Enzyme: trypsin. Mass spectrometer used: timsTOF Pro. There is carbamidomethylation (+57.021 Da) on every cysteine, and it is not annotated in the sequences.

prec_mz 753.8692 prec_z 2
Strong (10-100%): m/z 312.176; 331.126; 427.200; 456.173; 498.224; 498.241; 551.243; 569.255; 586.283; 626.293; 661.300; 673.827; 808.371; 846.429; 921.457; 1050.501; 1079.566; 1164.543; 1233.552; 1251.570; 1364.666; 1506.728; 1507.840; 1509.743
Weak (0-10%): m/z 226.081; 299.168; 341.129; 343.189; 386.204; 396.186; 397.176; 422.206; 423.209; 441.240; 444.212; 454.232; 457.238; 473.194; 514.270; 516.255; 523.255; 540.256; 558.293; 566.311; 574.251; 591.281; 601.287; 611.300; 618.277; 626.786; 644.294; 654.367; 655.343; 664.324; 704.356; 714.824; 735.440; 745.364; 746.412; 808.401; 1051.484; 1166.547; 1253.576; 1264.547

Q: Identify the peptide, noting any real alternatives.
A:
* AAISNELFYADHR (confidence 99%)

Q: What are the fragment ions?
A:
312.176 y2
331.126 int SNE
386.204 int AISN
427.200 y3
457.238 b5
498.241 y4
569.255 b6-NH3
574.251 y9-NH3++
586.283 b6
626.293 y10++
661.300 y5
673.827 y11-H2O++
745.364 precursor-NH3++
808.371 y6
846.429 b8
921.457 y7
1050.501 y8
1164.543 y9
1233.552 y10-H2O
1251.570 y10
1364.666 y11
1506.728 precursor

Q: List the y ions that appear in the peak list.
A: y2, y3, y4, y5, y6, y7, y8, y9, y10 and y11.

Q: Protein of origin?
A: DUF4198 domain-containing protein (CCNA_03157, A0A0H3CE32), residues 52 to 64.

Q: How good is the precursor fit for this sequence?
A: Error -1.6 ppm vs. calculated m/z 753.8704.

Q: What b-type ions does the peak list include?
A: b5, b6 and b8.